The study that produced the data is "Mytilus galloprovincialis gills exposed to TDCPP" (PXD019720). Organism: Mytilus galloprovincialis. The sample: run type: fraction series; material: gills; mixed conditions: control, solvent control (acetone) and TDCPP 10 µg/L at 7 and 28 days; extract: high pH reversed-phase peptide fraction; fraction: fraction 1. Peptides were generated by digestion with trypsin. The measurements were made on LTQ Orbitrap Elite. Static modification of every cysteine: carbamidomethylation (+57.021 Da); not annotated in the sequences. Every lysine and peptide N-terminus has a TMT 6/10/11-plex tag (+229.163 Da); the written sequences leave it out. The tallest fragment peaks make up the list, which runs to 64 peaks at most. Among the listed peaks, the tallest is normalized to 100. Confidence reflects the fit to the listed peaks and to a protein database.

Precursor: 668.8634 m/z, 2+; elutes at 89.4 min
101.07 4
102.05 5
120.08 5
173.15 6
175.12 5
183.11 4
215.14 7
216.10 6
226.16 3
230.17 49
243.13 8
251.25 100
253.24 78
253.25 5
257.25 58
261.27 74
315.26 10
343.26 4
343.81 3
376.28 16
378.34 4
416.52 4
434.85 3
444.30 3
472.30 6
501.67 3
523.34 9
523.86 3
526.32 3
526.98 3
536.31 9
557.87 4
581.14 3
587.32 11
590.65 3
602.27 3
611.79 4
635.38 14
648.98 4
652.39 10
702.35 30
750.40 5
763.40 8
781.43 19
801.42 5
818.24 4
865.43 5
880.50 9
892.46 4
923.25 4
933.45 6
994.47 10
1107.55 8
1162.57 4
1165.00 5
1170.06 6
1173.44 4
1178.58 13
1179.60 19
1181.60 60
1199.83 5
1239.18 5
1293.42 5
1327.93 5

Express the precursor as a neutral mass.
The m/z less the proton mass (1.00728), all multiplied by 2, is 1335.712 Da.

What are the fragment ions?
376.28 [y1 +K], 536.31 [y2 +C], 635.38 [y3 +V], 750.40 [y4 +D], 865.43 [y5 +D], 994.47 [y6 +E], 343.26 [b1 +I], 472.30 [b2 +E], 587.32 [b3 +D], 702.35 [b4 +D], 801.42 [b5 +V], 315.26 [a1], 444.30 [a2], 102.05 [E immonium], 230.17 [intact tag]

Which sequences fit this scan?
  IEDDVCK, probability 0.99

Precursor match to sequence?
The theoretical m/z is 668.8628, which gives an error of +0.9 ppm.

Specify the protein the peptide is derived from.
Zonadhesin (MGAL_10B036615, A0A8B6D481), residues 2467 to 2473 (shared; other genes: 2).

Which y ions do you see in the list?
y1, y2, y3, y4, y5 and y6.

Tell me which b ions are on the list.
b1, b2, b3, b4 and b5.